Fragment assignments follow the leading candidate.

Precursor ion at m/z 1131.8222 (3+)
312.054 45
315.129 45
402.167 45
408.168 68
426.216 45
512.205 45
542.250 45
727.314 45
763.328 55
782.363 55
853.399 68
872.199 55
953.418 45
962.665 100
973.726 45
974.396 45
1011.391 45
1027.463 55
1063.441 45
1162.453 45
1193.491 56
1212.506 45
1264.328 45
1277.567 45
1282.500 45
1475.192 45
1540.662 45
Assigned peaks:
402.167,b4+
1063.441,y10+
1162.453,b10+
Matches:
- DTGQIEQDC[Carbamidomethyl]DYWVGIHREGAFDDSVPPGET 55%
- LISRFSELYSREPFYFC[Carbamidomethyl]C[Carbamidomethyl]C[Carbamidomethyl]QDTDEDR 5%
- none of these 40%

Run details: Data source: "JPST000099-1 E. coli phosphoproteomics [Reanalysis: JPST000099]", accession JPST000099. Taxonomy: Escherichia coli. Sample details: extract: phosphopeptide enrichment. The protease here was trypsin. Analysis was carried out on TripleTOF 5600.